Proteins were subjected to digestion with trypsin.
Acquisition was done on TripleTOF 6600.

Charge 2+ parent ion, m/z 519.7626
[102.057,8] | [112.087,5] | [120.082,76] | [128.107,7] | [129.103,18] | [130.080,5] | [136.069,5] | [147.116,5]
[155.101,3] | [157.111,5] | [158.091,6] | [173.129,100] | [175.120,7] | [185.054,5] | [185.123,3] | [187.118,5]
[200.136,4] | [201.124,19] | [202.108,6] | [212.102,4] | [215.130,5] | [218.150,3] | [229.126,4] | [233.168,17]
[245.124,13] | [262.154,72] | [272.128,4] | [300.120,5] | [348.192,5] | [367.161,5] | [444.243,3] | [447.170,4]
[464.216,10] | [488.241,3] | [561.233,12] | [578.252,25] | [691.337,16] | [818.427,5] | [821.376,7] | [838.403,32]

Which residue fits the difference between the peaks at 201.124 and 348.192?
gap=147.068; residue=phenylalanine (F); residue mass=147.068

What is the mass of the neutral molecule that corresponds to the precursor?
1037.511 Da, found by subtracting 1.00728 from the m/z and multiplying the difference by 2.

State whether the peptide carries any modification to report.
None to report.

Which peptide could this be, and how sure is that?
SIFLNSDSR
Estimated probability: 0.99

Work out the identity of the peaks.
112.087 -> R-NH3 immonium, 120.082 -> F immonium, 158.091 -> y1-NH3, 173.129 -> a2, 175.120 -> y1, 201.124 -> b2, 245.124 -> y2-NH3, 262.154 -> y2, 348.192 -> b3, 464.216 -> y4, 561.233 -> y5-NH3, 578.252 -> y5, 691.337 -> y6, 821.376 -> y7-NH3, 838.403 -> y7